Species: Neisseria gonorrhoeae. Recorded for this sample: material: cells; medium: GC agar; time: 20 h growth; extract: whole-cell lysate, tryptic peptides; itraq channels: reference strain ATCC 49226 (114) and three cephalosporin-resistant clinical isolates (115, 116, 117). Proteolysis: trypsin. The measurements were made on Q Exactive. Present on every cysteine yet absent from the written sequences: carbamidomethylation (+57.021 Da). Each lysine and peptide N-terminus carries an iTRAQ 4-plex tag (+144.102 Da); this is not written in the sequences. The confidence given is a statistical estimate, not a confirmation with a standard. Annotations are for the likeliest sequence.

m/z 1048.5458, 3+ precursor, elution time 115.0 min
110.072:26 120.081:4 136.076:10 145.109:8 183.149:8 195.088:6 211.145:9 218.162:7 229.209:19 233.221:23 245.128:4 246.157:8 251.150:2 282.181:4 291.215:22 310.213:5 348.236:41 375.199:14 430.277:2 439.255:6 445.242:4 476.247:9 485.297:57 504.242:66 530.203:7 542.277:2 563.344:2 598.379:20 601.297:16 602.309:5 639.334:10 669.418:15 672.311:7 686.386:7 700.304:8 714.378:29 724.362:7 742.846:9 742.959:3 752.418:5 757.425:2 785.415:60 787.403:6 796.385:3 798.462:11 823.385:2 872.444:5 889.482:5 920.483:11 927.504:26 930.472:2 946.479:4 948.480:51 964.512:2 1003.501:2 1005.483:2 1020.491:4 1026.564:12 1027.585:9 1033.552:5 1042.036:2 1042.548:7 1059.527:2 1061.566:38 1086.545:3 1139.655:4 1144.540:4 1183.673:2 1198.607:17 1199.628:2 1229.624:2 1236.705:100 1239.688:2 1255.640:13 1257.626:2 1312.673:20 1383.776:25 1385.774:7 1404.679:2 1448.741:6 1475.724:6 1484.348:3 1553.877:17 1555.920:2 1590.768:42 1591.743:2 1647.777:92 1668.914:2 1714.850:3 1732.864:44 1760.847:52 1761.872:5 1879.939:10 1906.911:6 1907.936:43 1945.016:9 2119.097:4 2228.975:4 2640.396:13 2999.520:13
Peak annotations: {"1236.71": "y10", "1647.78": "b14", "504.24": "b3", "785.42": "b6", "485.30": "y3", "1760.85": "b15", "948.48": "b7", "1732.86": "a15", "1907.94": "b16", "1590.77": "b13", "348.24": "y2", "1061.57": "b8", "714.38": "b5", "110.07": "immonium H", "927.50": "y7", "1383.78": "y11", "291.22": "y1", "598.38": "y4", "1312.67": "b11", "1553.88": "y13", "1198.61": "b9", "601.30": "b4", "669.42": "y5", "375.20": "b2", "2640.40": "y23", "1255.64": "b10", "1026.56": "y8", "920.48": "a7", "798.46": "y6", "136.08": "immonium Y", "639.33": "internal PLVEEA", "1879.94": "a16", "211.15": "internal PI", "476.25": "a3", "246.16": "b1", "183.15": "internal PI-CO", "145.11": "whole tag", "1042.55": "precursor-H2O+++", "686.39": "a5", "218.16": "a1", "195.09": "internal HG", "1475.72": "b12", "439.26": "internal PLVE", "310.21": "internal PLV", "282.18": "internal PIA", "1139.66": "y9", "120.08": "immonium F", "245.13": "internal FP", "445.24": "internal PIAY", "1668.91": "y14", "964.51": "y17-H2O++", "1042.04": "y18++", "930.47": "b7-H2O", "251.15": "internal LH", "757.43": "a6", "1059.53": "b18++"}
Best match: TEEPIAYLHGGYDGIFPLVEEALHGK - confident
Mods: only the fixed ones
Matched intensity: 83%
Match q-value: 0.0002
Species: Neisseria gonorrhoeae
Measured neutral mass: 3142.616 Da